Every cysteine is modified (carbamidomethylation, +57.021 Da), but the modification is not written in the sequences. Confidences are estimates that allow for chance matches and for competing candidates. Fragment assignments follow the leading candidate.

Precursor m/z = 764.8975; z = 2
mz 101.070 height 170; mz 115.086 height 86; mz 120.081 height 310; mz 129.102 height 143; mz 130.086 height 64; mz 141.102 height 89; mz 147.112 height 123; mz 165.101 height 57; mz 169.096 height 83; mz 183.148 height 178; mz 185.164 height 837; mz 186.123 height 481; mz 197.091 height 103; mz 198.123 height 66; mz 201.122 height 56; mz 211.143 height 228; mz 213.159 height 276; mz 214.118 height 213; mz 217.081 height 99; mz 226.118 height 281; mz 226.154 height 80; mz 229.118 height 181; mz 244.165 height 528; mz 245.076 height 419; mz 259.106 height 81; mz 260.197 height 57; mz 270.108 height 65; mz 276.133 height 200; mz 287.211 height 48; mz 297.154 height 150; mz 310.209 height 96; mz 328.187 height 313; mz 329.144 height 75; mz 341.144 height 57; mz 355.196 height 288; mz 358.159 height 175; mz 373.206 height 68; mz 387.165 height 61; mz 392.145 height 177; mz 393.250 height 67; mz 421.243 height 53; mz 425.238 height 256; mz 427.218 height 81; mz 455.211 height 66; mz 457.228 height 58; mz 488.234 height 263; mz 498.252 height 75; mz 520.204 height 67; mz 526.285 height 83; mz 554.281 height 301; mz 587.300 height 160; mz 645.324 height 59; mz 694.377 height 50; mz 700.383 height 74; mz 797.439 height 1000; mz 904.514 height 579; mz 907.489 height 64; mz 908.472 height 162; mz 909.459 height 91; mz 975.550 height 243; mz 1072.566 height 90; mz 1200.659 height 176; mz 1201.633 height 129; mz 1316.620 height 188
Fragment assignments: 147.112 (y1+ +K), 260.197 (y2+ +L), 694.377 (y6+), 904.514 (y8+ +PL), 975.550 (y9+ +A), 1200.659 (y11+ +PQ), 214.118 (b2+ +NV), 329.144 (b3+ +D), 129.102 (y1-H2O+), 130.086 (y1-NH3+), 197.091 (b2-NH3+), 186.123 (a2+), 297.154 (int PQA), 341.144 (int DPQ), 427.218 (int PLSE), 498.252 (int PLSEA), 645.324 (int PLSEAF), 101.070 (imm(Q)), 120.081 (imm(F))
Peptide candidates: {"NVDPQAPLSEAFLK": "90%"}
Mods: none
Calculated mass: 1527.7933 Da
Backbone bonds with an ion: 7 of 13
From protein: B3/B4 tRNA-binding domain-containing protein (HMPREF9195_00826, A0AA87NMK3)
Position in protein: 24-37
Neutral mass: 1527.780 Da

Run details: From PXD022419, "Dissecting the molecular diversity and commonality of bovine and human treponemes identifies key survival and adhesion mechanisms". Experimental condition: material: cell pellet. The digestion used trypsin. Mass spectrometer used: Q Exactive.